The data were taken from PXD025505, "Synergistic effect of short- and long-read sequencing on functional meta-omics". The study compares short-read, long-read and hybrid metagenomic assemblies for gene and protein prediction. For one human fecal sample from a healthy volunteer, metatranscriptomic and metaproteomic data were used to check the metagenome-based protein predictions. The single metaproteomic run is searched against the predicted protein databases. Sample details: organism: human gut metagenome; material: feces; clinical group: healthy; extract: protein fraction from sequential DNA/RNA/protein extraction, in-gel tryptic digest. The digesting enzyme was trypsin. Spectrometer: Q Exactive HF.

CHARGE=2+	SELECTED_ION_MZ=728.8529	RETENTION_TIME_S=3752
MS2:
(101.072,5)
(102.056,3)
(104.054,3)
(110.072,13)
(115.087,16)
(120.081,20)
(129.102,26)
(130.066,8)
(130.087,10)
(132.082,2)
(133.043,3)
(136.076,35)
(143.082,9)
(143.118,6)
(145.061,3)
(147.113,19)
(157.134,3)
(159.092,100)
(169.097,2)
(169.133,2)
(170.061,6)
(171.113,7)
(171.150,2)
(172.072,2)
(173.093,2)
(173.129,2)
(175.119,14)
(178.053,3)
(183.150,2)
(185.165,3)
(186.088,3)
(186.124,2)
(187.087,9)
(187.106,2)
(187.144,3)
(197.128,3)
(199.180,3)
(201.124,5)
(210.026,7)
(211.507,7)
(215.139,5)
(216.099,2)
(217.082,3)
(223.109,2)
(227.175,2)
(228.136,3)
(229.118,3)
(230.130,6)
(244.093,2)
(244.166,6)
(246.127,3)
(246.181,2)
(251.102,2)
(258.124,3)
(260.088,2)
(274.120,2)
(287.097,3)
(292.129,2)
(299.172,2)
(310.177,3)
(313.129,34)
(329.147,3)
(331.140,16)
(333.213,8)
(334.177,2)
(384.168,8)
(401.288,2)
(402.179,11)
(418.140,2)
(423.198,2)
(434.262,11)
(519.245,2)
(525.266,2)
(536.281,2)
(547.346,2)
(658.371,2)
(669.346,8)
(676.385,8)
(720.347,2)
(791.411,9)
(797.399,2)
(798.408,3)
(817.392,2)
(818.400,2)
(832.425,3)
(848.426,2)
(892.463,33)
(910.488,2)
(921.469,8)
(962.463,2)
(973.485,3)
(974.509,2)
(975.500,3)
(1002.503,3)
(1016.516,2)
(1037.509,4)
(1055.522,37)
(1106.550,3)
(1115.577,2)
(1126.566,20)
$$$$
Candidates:
1. GSWAYTDELTSVK - very strong
Modifications: none
Matched intensity: 60%
Cleavages seen: 11 of 12
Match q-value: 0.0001
Measured neutral mass: 1455.691 Da
Peaks accounted for:
147.11,y1
246.18,y2
333.21,y3
434.26,y4
547.35,y5
676.39,y6
791.41,y7
892.46,y8
1055.52,y9
1126.57,y10
145.06,b2
331.14,b3
402.18,b4
129.10,y1-H2O
130.09,y1-NH3
658.37,y6-H2O
1037.51,y9-H2O
313.13,b3-H2O
384.17,b4-H2O
169.10,int SV-H2O
187.11,int SV
187.14,int LT-CO
197.13,int LT-H2O
215.14,int LT
217.08,int TD
230.13,int WA-CO
258.12,int WA
274.12,int SW
102.06,immonium E
136.08,immonium Y
159.09,immonium W